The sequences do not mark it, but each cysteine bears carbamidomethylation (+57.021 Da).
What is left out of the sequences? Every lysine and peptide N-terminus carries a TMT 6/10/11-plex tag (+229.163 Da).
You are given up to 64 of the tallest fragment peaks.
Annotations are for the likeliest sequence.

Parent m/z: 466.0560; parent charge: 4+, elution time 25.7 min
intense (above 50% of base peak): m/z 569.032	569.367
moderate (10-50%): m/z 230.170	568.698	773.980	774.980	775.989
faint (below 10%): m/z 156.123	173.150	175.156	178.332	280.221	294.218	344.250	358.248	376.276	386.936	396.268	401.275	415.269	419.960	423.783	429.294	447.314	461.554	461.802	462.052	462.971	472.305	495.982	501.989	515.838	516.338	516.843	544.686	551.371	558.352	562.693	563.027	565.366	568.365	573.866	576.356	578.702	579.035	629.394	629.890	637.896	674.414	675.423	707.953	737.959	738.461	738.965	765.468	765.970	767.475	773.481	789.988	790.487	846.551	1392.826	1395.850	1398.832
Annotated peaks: y1 (376.276), y2 (447.314), y3 (576.356), y4 (675.423), y5^2 (516.843), y6^2 (573.866), y7^2 (637.896), b1^2 (294.218), b2^2 (358.248), b3^2 (415.269), b4^3 (396.268), b5^3 (429.294), b6^2 (707.953), b6^3 (472.305), b7^3 (495.982), precursor-H2O^4 (461.554), precursor-NH3^4 (461.802), whole tag (230.170), precursor-NH3^4+i (462.052)
Likeliest peptide: KQNKVEAK
Confidence: very high
Other candidates: none found
Modifications: only the fixed ones
Calculated monoisotopic mass: 1860.1968 Da
Error: -1.0 ppm
Bond coverage: 7 of 7
Protein's organism: Homo sapiens
Measured neutral mass: 1860.195 Da

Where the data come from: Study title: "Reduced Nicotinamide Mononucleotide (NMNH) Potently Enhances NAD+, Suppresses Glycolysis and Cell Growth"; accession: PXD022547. This sample is of Homo sapiens origin. Sample conditions: material: cultured cells. Enzyme used for proteolysis: trypsin. Fragment spectra were generated by HCD and measured on Orbitrap Fusion Lumos.